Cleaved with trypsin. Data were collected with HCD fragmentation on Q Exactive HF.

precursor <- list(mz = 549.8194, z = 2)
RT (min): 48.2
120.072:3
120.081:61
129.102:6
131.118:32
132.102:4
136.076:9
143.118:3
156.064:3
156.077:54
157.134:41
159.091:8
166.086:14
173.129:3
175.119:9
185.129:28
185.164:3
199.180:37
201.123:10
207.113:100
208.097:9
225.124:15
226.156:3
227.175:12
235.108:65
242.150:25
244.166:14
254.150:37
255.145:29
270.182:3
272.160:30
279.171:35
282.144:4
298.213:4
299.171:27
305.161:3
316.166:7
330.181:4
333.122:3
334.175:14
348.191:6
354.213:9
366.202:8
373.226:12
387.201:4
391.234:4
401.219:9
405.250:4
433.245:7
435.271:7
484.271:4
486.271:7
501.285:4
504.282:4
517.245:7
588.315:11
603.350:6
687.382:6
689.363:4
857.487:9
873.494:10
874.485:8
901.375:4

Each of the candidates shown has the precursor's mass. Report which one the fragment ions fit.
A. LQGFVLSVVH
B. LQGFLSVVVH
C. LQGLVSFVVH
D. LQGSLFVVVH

C.

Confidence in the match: confident
Identified fragments:
| m/z | ion |
|---|---|
| 120.081 | imm F |
| 156.077 | y1 |
| 255.145 | y2 |
| 299.171 | b3 |
| 242.150 | b2 |
| 225.124 | b2-NH3 |
| 334.175 | int. VSF |
| 588.315 | y5 |
| 857.487 | y8 |
| 354.213 | y3 |
| 433.245 | int. VSFV |
| 316.166 | int. VSF-H2O |
| 687.382 | y6 |
| 501.285 | y4 |
| 484.271 | y9-H2O²⁺ |
| 282.144 | b3-NH3 |
| 270.182 | int. GLV |